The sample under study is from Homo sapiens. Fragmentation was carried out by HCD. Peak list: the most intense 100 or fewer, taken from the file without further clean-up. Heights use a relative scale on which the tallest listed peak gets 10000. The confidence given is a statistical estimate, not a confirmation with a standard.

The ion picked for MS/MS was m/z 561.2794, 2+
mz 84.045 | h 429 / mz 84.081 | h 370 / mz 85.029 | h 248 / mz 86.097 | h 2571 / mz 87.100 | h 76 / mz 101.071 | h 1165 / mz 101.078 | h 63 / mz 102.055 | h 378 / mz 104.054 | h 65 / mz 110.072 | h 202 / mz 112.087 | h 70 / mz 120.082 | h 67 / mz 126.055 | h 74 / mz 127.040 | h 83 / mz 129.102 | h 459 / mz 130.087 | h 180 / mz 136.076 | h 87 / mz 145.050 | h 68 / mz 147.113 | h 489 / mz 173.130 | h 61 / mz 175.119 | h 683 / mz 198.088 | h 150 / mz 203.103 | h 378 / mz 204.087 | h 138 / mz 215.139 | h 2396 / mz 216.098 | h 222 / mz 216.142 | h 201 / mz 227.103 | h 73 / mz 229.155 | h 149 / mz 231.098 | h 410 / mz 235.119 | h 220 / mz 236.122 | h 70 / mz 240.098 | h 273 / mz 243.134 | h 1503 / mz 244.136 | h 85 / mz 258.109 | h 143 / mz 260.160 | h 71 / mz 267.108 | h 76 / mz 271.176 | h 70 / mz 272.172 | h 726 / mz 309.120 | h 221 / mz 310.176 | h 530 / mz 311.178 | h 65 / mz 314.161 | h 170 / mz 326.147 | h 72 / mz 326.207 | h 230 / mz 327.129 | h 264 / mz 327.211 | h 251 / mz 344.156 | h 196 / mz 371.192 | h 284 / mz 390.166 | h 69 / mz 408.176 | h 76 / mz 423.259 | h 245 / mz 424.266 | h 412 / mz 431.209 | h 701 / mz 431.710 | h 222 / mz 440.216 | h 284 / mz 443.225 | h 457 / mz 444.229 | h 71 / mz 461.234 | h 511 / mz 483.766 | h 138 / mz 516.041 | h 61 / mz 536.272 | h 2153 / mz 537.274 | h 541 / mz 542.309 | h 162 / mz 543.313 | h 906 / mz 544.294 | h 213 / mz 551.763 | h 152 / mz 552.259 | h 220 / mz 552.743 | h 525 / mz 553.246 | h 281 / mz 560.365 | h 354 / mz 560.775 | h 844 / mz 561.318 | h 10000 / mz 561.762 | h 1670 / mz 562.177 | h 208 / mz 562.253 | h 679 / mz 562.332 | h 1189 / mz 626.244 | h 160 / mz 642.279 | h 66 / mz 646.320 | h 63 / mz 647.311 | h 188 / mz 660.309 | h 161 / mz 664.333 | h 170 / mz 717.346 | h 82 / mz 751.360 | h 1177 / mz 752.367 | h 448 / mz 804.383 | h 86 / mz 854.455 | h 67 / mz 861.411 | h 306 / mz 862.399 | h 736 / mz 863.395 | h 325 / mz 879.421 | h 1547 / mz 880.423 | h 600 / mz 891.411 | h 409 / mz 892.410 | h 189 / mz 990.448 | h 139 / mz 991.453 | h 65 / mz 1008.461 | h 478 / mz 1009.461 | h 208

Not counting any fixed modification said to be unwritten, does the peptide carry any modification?
Modifications to report: none.

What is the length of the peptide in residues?
9 residues long.

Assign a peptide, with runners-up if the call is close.
LEQSQPEYK
P(correct): 0.99

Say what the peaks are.
84.05  immonium E-18
84.08  immonium K-17
86.10  immonium L/I
87.10  immonium L/I M+1
101.07  immonium Q
102.06  immonium E
129.10  y1-18
130.09  y1-17
136.08  immonium Y
147.11  y1
198.09  internal QS-18
215.14  a2
216.10  internal QS
216.14  a2 M+1
227.10  internal PE
240.10  internal EQ-18
243.13  b2
244.14  b2 M+1
258.11  internal EQ
310.18  y2
311.18  y2 M+1
326.15  internal QSQ-18
344.16  internal QSQ
371.19  b3
390.17  internal PEY
431.21  y7-18^2+
431.71  y7-18^2+ M+1
440.22  y7^2+
536.27  y4
537.27  y4 M+1
646.32  y5-18
664.33  y5
751.36  y6
752.37  y6 M+1
861.41  y7-18
862.40  y7-17
863.40  y7-17 M+1
879.42  y7
880.42  y7 M+1
990.45  y8-18
991.45  y8-18 M+1
1008.46  y8
1009.46  y8 M+1

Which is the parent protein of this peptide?
Cerebellar degeneration-related protein 2-like (CDR2L, Q86X02), residues 429 to 437.

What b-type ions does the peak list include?
b2 and b3.

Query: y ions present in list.
y1, y2, y4, y5, y6, y7 and y8.